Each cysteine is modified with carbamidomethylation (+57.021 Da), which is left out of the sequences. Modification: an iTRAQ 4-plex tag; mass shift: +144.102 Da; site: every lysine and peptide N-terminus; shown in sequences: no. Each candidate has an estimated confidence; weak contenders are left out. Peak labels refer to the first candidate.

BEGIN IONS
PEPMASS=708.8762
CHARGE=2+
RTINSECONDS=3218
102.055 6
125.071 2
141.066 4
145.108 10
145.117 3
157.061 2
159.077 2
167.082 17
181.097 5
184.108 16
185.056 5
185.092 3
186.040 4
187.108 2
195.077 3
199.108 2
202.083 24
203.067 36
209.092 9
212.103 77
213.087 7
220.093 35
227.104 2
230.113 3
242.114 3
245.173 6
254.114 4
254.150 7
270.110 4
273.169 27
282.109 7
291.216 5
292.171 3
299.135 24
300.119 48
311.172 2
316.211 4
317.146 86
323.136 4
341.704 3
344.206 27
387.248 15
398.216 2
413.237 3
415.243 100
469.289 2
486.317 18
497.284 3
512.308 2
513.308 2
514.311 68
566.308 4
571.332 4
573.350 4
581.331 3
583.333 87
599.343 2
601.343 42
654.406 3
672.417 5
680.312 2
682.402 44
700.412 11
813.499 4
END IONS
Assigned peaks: 220.093 (y2); 317.146 (y3); 273.169 (b1); 344.206 (b2); 415.243 (b3); 514.311 (b4); 601.343 (b5); 700.412 (b6); 813.499 (b7); 202.083 (y2-H2O); 203.067 (y2-NH3); 299.135 (y3-H2O); 300.119 (y3-NH3); 398.216 (b3-NH3); 497.284 (b4-NH3); 583.333 (b5-H2O); 682.402 (b6-H2O); 245.173 (a1); 316.211 (a2); 387.248 (a3); 486.317 (a4); 573.350 (a5); 672.417 (a6); 141.066 (internal GT-H2O); 159.077 (internal GT); 184.108 (internal PN-CO); 187.108 (internal VS); 199.108 (internal EP-CO); 209.092 (internal EP-H2O); 212.103 (internal PN); 227.104 (internal EP); 102.055 (immonium E)
Possible identities:
- QAAVSVLGTEPNS - 0.99
Mods: only the fixed ones | Molecular formula: C57[13C]3H101N16[15N]O22 | Monoisotopic mass: 1415.7378 Da | Intensity explained: 86% | Cleavages seen: 9 of 12 | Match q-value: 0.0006 | Residues whose order the peaks leave open: G8-E10, N12-S13

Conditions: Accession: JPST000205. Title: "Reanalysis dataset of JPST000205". Biological source: Homo sapiens. Conditions of this sample: strain: HCT116; material: cells; health: colorectal cancer; itraq mix: metastatic clone (116, 117) vs non-metastatic parent clone (114, 115). Digestion: trypsin. The mass spectrometer used for acquisition was LTQ Orbitrap Velos.